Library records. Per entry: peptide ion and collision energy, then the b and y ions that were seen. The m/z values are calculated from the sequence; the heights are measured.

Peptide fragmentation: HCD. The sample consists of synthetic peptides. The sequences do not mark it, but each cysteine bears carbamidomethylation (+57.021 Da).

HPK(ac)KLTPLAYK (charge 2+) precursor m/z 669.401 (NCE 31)
600.871 [100] "y10++"
235.119 [35] "b2"
310.176 [35] "y2"
147.113 [29] "y1"
591.350 [23] "y5"
933.577 [21] "y8"
1200.735 [21] "y10"
381.213 [15] "y3"
1103.682 [15] "y9"
552.345 [12] "y9++"
805.482 [12] "y7"
1028.625 [8] "b9"
692.398 [6] "y6"
596.348 [4] "b10++"
1191.688 [4] "b10"
747.451 [3] "b6"
957.588 [3] "b8"
374.229 [2] "b6++"
405.224 [2] "b3"
514.816 [2] "b9++"

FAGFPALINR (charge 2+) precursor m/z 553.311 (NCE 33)
683.420 [100] "y6"
276.134 [40] "b3"
219.113 [26] "b2"
887.510 [26] "y8"
342.214 [18] "y6++"
586.367 [6] "y5"
958.547 [6] "y9"
515.330 [4] "y4"
175.119 [3] "y1"
402.246 [3] "y3"
830.488 [3] "y7"
289.162 [2] "y2"
415.748 [2] "y7++"
423.203 [2] "b4"

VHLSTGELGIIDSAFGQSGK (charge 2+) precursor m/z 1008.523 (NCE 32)
237.135 [100] "b2"
350.219 [60] "b3"
781.384 [25] "y8"
476.246 [22] "y5"
1179.600 [22] "y12"
623.315 [21] "y6"
1666.828 [20] "y17"
724.362 [19] "b7"
896.411 [17] "y9"
958.989 [14] "y19++"
291.166 [11] "y3"
437.251 [11] "b4"
694.352 [11] "y7"
894.468 [11] "b9"
1007.552 [11] "b10"
1478.749 [9] "y15"
419.225 [8] "y4"
837.446 [8] "b8"
1292.684 [8] "y13"
1779.912 [8] "y18"
147.113 [7] "y1"